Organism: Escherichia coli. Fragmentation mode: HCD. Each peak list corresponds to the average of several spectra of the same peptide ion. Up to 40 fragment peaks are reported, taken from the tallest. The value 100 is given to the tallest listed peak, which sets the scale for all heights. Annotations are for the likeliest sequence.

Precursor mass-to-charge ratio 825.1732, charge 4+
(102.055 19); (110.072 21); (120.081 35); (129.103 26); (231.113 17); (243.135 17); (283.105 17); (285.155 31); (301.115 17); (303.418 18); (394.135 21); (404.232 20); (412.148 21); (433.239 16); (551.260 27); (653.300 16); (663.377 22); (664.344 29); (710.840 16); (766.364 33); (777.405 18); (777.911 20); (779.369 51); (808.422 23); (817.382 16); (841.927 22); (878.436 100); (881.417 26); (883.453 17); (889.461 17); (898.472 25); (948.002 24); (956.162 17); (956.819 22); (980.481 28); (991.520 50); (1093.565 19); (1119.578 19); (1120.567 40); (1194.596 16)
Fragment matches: 102.06 is E immonium, 110.07 is H immonium, 120.08 is F immonium, 129.10 is y1-H2O, 285.16 is b3, 433.24 is y4, 777.41 is y15++, 777.91 is y15++ iso1, 808.42 is b16++, 841.93 is y16++, 889.46 is y26+++, 898.47 is y17++, 948.00 is y18++, 956.16 is y28+++
Rank 1: LGNFTVEN(deam)GKADGVVLESGGRLDVLEGHSAQK (0.85)
Formula: C141H229N41O50; Calculated mass: 3296.6637 Da